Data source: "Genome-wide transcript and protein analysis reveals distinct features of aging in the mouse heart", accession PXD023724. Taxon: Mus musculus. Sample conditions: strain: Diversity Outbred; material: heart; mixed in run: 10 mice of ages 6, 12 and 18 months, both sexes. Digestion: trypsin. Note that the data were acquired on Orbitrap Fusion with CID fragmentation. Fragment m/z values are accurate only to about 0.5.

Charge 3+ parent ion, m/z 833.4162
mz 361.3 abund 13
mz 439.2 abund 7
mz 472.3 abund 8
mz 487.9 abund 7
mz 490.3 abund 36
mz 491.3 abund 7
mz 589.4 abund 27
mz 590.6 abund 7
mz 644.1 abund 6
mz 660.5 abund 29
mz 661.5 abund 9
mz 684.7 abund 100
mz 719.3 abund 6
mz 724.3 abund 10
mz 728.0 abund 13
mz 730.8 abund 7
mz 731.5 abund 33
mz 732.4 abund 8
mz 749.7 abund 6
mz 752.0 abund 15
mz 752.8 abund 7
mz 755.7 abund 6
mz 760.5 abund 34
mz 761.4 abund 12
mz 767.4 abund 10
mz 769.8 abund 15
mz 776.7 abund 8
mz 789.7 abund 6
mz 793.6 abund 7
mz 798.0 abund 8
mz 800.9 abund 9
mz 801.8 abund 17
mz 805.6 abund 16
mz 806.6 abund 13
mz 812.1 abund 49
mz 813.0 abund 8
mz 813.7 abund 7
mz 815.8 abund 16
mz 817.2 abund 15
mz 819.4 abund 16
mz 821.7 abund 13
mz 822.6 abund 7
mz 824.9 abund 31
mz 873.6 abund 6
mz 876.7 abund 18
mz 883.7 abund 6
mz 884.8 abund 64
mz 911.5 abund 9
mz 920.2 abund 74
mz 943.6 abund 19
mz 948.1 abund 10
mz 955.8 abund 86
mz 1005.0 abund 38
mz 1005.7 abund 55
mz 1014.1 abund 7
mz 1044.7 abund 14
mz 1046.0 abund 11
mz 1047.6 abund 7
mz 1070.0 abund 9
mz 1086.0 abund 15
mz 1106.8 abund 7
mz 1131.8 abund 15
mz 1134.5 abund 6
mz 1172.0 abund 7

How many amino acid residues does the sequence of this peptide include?
21 residues in total.

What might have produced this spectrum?
[TMT6plex]-SEM[Oxidation]VLADDNFSTIVAAVEEGR [secure, 99%]

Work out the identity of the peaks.
361.3 y3
490.3 y4
491.3 y4+i
589.4 y5
590.6 y5+i
660.5 y6
661.5 y6+i
684.7 b10^2
728.0 b11^2
731.5 y7
732.4 y7+i
805.6 b5
812.1 y15^2
876.7 b6
884.8 b14^2
920.2 b15^2
943.6 y9
955.8 b16^2
1005.0 b17^2
1044.7 y10
1070.0 b18^2
1131.8 y11

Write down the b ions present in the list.
b5, b6, b10, b11, b14, b15, b16, b17 and b18.

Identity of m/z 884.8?
Ion: b14^2. m/z: 884.8. Corresponds to the first 14 residues (SEMVLADDNFSTIV), charge 2+.

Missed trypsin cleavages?
The peptide contains none.

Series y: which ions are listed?
y3, y4, y5, y6, y7, y9, y10, y11 and y15.